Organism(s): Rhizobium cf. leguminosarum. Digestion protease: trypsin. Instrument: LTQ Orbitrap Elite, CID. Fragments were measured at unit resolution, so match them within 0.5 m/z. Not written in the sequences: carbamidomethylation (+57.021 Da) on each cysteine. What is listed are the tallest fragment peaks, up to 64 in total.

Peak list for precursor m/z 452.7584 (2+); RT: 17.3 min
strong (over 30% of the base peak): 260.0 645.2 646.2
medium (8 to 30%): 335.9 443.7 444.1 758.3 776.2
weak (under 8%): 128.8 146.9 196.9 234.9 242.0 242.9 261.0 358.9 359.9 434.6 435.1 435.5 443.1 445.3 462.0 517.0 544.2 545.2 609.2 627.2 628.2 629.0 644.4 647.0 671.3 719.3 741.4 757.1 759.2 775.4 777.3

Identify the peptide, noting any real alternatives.
KGTGVSDIK
Confidence: 99%

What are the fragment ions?
146.9 -> y1, 260.0 -> y2, 719.3 -> y7, 776.2 -> y8, 443.1 -> b5, 645.2 -> b7, 758.3 -> b8, 242.0 -> y2-H2O, 627.2 -> b7-H2O, 628.2 -> b7-NH3, 443.7 -> prec-H2O++, 646.2 -> b7 13C, 777.3 -> y8 13C

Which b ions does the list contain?
b5, b7 and b8.

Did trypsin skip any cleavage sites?
n = 1; after K1.

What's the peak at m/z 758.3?
The signal at m/z 758.3 is annotated b8: the first 8 residues (KGTGVSDI), charge 1+.

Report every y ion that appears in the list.
y1, y2, y7 and y8.